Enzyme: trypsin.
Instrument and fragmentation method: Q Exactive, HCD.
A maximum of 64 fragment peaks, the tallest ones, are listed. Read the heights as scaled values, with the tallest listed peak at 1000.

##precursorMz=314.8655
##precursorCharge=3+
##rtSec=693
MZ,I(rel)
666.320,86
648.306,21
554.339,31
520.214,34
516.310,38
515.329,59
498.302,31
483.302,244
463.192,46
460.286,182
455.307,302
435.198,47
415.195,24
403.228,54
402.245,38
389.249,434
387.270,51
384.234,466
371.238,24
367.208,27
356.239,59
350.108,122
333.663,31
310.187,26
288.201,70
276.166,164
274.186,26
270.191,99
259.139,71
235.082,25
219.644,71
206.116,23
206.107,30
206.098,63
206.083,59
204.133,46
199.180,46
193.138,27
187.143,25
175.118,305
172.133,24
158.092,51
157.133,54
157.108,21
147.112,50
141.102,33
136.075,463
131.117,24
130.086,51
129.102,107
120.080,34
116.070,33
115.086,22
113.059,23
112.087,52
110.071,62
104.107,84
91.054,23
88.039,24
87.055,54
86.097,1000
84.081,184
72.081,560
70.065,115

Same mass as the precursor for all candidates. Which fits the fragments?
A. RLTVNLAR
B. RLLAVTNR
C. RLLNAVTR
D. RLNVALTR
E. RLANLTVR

Option D. Ion types: b and y; matched: 3 for A, 2 for B, 3 for C, 8 for D and 3 for E.

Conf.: firm, 99%
Fragment ions:
175.118,y1
276.166,y2
389.249,y3
460.286,y4
270.191,b2
384.234,b3
483.302,b4
554.339,b5
157.108,y1-18
158.092,y1-17
259.139,y2-17
371.238,y3-18
367.208,b3-17
356.239,a3
455.307,a4
72.081,imm(V)
86.097,imm(L/I)
87.055,imm(N)
112.087,imm(R-17)